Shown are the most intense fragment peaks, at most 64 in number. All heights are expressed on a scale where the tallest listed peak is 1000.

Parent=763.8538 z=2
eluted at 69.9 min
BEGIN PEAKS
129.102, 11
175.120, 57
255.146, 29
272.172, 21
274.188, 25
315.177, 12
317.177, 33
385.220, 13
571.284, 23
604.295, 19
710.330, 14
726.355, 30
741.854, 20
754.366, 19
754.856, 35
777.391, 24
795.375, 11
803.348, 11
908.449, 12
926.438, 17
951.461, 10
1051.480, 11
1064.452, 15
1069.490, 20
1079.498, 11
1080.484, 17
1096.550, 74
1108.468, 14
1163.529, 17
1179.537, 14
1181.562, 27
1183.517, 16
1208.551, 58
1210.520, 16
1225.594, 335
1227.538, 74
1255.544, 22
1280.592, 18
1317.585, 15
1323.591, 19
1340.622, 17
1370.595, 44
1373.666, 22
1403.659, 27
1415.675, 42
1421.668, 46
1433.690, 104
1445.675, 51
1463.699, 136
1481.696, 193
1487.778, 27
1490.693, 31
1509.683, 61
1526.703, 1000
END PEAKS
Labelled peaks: y1 +R = 175.120; y2 +P = 272.172; y10 = 1225.594; y11 +D = 1340.622; b9 = 1108.468; b10 +F = 1255.544; y2-NH3 = 255.146; y10-H2O++ = 604.295; y11-NH3 = 1323.591; a10 = 1227.538; precursor-H2O++ = 754.856; precursor = 1526.703
Top candidate: WDEQLQQGTFPR, carrying a sodium ion in place of a proton (+21.982 Da) at an undetermined site (0.40); anything else (0.60)

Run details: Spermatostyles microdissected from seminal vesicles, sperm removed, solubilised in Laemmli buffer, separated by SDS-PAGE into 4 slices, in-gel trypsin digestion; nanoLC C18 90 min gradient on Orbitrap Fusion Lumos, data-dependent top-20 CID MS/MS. Experimental condition: organism: Cuerna striata; material: spermatostyles (pooled from several males); extract: SDS-PAGE gel slice, in-gel tryptic digest; fraction: gel slice 4. The protease used was trypsin. Instrument: Orbitrap Fusion Lumos.